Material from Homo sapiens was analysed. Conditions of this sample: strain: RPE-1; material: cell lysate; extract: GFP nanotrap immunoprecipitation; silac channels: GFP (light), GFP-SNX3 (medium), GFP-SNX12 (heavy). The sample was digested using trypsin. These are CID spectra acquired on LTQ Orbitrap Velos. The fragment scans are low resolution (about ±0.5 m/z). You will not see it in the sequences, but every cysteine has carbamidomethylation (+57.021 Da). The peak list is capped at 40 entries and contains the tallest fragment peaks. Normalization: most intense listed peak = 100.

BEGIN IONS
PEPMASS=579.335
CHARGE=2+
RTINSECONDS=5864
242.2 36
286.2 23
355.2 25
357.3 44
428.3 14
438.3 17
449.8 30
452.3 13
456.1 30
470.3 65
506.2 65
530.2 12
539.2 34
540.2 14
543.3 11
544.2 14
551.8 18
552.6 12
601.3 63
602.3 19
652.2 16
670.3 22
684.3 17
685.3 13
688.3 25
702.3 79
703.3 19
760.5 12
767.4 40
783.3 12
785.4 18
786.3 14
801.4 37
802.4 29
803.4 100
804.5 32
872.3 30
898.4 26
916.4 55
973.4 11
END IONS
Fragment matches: y(7) (803.4) | y(6) (702.3) | y(4) (470.3) | y(5) (601.3) | y(8) (916.4) | y(3) (357.3) | b(8) (801.4) | b(3) (242.2) | b(6)-H2O (539.2) | y(7) 13C (804.5) | b(5) (456.1) | b(9) (872.3) | y(8)-H2O (898.4) | b(7) (688.3) | b(4) (355.2) | y(2) (286.2) | b(7)-H2O (670.3) | y(6) 13C (703.3) | y(5) 13C (602.3) | y(7)-H2O (785.4) | y(6)-H2O (684.3) | b(5)-H2O (438.3) | b(6)-H2O 13C (540.2) | y(4)-H2O (452.3) | b(8)-H2O (783.3) | b(10) (973.4)
Rank 1: GAILTTMLATR[+10.0083]
Match confidence: 0.99
PTMs: a heavy SILAC label on R11; Share of listed intensity explained: 74%; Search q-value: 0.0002; Observed mass: 1156.655 Da; Order not fixed by the main ion series: G1-I3